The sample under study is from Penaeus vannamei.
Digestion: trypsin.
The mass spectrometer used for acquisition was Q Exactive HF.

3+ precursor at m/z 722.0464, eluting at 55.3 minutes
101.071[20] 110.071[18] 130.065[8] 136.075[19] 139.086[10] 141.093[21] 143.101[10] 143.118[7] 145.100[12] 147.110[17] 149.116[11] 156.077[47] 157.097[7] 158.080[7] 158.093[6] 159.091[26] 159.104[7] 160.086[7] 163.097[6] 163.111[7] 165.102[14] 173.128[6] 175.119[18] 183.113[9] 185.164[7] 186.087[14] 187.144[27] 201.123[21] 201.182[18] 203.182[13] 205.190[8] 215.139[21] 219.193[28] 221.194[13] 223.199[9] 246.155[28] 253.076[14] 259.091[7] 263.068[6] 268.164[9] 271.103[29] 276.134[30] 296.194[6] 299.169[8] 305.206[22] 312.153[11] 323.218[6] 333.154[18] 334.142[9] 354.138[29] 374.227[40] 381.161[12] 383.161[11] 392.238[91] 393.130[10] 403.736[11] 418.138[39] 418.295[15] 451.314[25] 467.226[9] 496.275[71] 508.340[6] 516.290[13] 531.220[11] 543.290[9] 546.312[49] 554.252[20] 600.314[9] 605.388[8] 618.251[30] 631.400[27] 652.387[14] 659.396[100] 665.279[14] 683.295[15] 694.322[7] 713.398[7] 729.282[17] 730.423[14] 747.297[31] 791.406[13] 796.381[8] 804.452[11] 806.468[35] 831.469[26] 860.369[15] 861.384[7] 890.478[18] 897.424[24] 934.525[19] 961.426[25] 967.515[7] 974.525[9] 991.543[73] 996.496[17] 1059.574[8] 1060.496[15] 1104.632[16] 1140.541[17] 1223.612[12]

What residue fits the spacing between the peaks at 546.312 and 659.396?
The gap amounts to 113.084; the matching residue is leucine or isoleucine (L/I) at residue mass 113.084.

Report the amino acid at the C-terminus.
It is histidine (H).

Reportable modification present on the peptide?
Yes (an iTRAQ 8-plex tag on the N-terminus and oxidation on M15).

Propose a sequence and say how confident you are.
[+304.2054]-SPGIFQGIVTIESIM[+15.9949]DH (99%)

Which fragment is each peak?
y1 at 156.077, y2 at 271.103, y3 at 418.138, y4 at 531.220, y5 at 618.251, y6 at 747.297, y7 at 860.369, y8 at 961.426, y9 at 1060.496, b1 at 392.238, b3 at 546.312, b4 at 659.396, b5 at 806.468, b6 at 934.525, b7 at 991.543, b8 at 1104.632, y3-CH4SO at 354.138, y4-CH4SO at 467.226, y5-CH4SO at 554.252, y6-CH4SO at 683.295, y6-H2O at 729.282, y7-CH4SO at 796.381, y8-CH4SO at 897.424, y9-CH4SO at 996.496, b7-NH3 at 974.525, a4 at 631.400, PGI internal at 268.164, QGI internal at 299.169, FQG internal at 333.154, PGIFQ internal at 543.290, PGIFQG internal at 600.314, Imm-Q at 101.071, Imm-H at 110.071

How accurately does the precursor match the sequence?
Calculated m/z: 722.0469; error: -0.7 ppm.